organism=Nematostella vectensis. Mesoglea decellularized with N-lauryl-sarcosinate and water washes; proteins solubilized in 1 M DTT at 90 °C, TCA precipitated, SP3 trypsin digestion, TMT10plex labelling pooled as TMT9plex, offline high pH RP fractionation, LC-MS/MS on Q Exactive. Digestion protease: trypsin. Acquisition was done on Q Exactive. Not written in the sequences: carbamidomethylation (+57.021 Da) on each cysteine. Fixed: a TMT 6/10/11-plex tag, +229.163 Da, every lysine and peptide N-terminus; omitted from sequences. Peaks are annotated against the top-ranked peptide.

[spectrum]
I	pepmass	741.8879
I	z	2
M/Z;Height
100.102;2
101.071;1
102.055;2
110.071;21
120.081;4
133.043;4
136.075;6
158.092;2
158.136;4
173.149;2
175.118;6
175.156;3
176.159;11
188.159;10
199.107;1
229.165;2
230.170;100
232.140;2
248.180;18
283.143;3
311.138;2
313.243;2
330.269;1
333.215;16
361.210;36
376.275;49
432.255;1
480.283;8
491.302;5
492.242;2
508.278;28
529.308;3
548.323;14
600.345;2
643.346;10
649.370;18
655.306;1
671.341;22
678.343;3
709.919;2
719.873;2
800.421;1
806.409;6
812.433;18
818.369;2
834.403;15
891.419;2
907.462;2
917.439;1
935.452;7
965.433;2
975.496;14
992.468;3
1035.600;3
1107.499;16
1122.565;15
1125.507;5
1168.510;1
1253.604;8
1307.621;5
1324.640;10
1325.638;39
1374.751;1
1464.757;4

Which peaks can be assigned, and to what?
- 376.275: y1 +K
- 491.302: y2 +D
- 548.323: y3 +G
- 649.370: y4 +T
- 812.433: y5 +Y
- 975.496: y6 +Y
- 1122.565: y7 +F
- 361.210: b1 +M
- 508.278: b2 +F
- 671.341: b3 +Y
- 834.403: b4 +Y
- 935.452: b5 +T
- 992.468: b6 +G
- 1107.499: b7 +D
- 917.439: b5-H2O
- 333.215: a1
- 480.283: a2
- 643.346: a3
- 806.409: a4
- 907.462: a5
- 283.143: internal-FY-CO
- 311.138: internal-FY
- 120.081: imm(F)
- 136.075: imm(Y)
- 230.170: intact tag

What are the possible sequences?
MFYYTGDK
Reliability: 0.99

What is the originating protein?
Uncharacterized protein (NEMVEDRAFT_v1g205769, A7S2H1), residues 121 to 128.

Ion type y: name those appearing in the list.
y1, y2, y3, y4, y5, y6 and y7.

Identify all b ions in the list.
b1, b2, b3, b4, b5, b6 and b7.

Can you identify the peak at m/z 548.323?
Ion: y3. m/z: 548.323. Corresponds to the last 3 residues (GDK), charge 1+.